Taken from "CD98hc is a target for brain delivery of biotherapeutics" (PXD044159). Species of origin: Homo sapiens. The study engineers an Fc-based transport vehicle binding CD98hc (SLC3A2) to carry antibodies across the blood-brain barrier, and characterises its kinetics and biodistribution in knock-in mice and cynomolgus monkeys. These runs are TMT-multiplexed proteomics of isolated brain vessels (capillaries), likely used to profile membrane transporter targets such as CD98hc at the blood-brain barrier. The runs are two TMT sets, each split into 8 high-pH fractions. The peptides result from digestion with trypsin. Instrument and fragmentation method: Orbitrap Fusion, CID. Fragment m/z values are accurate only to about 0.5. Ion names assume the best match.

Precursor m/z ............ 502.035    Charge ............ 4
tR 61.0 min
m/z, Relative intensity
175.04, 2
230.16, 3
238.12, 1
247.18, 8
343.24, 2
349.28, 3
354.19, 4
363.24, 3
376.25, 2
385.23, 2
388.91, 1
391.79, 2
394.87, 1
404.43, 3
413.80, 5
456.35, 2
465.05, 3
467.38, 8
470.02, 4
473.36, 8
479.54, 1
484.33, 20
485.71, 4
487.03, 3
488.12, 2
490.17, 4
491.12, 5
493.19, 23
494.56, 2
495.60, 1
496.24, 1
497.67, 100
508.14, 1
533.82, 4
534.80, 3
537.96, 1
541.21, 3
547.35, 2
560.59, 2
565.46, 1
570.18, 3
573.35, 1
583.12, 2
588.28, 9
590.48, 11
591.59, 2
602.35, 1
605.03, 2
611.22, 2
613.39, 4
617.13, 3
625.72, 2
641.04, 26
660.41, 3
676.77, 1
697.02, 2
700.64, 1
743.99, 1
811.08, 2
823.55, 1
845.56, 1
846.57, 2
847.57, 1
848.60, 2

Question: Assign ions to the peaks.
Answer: 385.23 [y3] | 613.39 [y5] | 533.82 [y9²⁺] | 590.48 [y10²⁺] | 641.04 [y11²⁺] | 404.43 [b2] | 588.28 [b4] | 413.80 [b6²⁺] | 811.08 [b13²⁺] | 484.33 [b3-NH3]

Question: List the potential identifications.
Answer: [TMT6plex]-SSPSHTISRPIPMPIR [99%]

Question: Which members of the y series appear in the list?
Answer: y3, y5, y9, y10 and y11.